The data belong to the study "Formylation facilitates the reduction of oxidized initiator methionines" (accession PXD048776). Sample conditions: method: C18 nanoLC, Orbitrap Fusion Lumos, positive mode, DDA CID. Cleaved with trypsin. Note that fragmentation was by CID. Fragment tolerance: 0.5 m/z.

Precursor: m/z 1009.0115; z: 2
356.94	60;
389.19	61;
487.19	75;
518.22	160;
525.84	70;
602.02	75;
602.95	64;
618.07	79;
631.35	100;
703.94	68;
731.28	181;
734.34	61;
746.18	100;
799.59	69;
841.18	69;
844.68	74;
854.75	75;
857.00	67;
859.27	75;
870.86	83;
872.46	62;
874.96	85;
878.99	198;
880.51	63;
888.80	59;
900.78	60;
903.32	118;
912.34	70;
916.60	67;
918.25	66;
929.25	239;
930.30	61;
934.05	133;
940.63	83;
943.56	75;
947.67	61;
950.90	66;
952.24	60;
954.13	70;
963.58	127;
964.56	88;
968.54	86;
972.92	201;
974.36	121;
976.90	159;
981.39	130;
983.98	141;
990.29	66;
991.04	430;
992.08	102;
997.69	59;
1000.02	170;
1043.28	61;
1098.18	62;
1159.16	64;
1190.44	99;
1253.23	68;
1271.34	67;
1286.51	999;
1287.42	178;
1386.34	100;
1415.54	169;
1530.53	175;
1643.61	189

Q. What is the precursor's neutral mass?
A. It is 2016.008 Da, since (m/z − 1.00728) × 2 gives that value.

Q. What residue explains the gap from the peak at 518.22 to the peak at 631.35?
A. Delta = 113.13; match: leucine or isoleucine (L/I) (residue mass 113.08).

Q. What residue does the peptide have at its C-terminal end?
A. That is arginine (R).

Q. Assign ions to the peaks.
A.
389.19	y3
487.19	b4
518.22	y4
602.02	b5
631.35	y5
731.28	b6
746.18	y6
859.27	y7
878.99	y15^2
929.25	b8
930.30	b8 isotope
974.36	y8
1000.02	parent-H2O^2
1043.28	b9
1271.34	b11
1286.51	y11
1287.42	y11 isotope
1386.34	b12
1415.54	y12
1530.53	y13
1643.61	y14

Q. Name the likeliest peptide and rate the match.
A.
* M[Oxidation]LLLDEPTNDLDIETLR	99%

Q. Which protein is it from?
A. Energy-dependent translational throttle protein EttA (ettA, P0A9W4), residues 465 to 481.

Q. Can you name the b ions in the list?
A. b4, b5, b6, b8, b9, b11 and b12.